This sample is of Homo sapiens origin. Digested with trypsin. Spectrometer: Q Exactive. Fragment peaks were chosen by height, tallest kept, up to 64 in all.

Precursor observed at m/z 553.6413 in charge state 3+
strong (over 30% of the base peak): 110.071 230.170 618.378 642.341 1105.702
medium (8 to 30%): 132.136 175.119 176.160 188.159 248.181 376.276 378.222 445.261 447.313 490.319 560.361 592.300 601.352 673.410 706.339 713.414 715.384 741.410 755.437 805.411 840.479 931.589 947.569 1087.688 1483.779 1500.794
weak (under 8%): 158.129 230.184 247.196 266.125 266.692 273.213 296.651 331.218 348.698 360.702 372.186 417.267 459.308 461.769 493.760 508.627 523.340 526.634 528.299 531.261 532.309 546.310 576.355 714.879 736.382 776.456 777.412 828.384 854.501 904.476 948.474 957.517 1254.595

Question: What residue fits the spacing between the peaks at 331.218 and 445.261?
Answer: Delta = 114.043; match: asparagine (N) (residue mass 114.043).

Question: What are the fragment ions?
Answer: 376.276 -> y1 | 490.319 -> y2 | 618.378 -> y3 | 755.437 -> y4 | 378.222 -> y4^2 | 854.501 -> y5 | 331.218 -> b1 | 445.261 -> b2 | 592.300 -> b3 | 706.339 -> b4 | 805.411 -> b5 | 904.476 -> b6 | 601.352 -> y3-17 | 528.299 -> b3-64 | 642.341 -> b4-64 | 741.410 -> b5-64 | 840.479 -> b6-64 | 417.267 -> a2 | 777.412 -> a5 | 532.309 -> precursor-64^3 | 110.071 -> H immonium | 230.170 -> tag ion

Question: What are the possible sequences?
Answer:
1. [TMT6plex]-TNM[Oxidation]NVVHQNK[TMT6plex], almost certain, 99%